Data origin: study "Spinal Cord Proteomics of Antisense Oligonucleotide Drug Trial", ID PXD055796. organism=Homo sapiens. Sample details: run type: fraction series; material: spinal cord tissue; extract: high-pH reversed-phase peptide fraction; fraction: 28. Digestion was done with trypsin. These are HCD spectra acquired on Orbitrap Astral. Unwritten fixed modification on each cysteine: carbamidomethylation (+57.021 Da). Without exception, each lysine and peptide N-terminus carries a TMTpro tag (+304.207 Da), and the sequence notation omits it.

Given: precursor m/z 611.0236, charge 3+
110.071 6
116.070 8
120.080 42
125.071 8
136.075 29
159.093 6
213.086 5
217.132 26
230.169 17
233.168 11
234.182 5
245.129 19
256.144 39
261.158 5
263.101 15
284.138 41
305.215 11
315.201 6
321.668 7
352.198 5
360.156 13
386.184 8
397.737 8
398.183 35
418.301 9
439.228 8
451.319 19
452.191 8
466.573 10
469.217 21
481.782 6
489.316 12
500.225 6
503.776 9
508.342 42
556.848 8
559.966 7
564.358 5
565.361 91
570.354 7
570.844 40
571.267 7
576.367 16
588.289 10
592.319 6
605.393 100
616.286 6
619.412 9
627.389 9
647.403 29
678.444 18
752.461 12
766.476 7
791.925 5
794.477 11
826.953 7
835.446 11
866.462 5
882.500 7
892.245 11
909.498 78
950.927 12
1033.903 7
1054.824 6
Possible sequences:
- LGTAFDPFLGGK 0.99
PTMs: only the fixed ones; Molecular formula: C74[13C]14H137N15[15N]4O22; Monoisotopic mass: 1830.0537 Da; Explained intensity: 37%; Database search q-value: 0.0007; Protein match: Heat shock protein 105 kDa (HSPH1, Q92598); Position in protein: 223-234; Organism: Homo sapiens; Observed mass: 1830.049 Da; Peptide ends: one end was not made by the enzyme
Fragment matches:
| m/z | ion |
|---|---|
| 120.080 | Imm-F |
| 305.215 | intact tag |
| 360.156 | int FDP |
| 418.301 | b1 |
| 451.319 | y1 |
| 508.342 | y2 |
| 565.361 | y3 |
| 576.367 | b3 |
| 619.412 | a4 |
| 647.403 | b4 |
| 678.444 | y4 |
| 766.476 | a5 |
| 794.477 | b5 |
| 909.498 | b6 |